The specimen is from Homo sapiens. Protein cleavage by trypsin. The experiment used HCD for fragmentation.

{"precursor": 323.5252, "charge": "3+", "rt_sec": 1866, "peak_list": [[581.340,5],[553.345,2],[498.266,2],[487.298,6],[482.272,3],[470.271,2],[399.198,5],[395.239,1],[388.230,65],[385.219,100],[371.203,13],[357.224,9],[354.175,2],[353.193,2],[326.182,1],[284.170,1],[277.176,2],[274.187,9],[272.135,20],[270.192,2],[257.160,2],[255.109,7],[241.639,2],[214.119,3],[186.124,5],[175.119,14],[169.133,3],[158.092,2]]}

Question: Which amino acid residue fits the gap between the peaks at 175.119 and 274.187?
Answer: Observed difference: 99.068. Matching residue: valine (V). Residue mass: 99.068.

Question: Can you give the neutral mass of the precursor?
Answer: M = (m/z − 1.00728) × 3 = 967.554 Da.

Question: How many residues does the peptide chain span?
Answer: The peptide is 8 residues long.

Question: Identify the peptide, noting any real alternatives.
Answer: DRLPVNVR
Conf.: 0.99
Also possible: none

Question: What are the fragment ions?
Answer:
158.092,y(1)-NH3
175.119,y(1)
186.124,int VN-CO
214.119,int VN
241.639,b(4)^2+
255.109,b(2)-NH3
257.160,y(2)-NH3
270.192,int RL
272.135,b(2)
274.187,y(2)
284.170,y(5)-NH3^2+
357.224,a(3)
371.203,y(3)-NH3
385.219,b(3)
388.230,y(3)
470.271,y(4)-NH3
482.272,b(4)
487.298,y(4)
553.345,a(5)
581.340,b(5)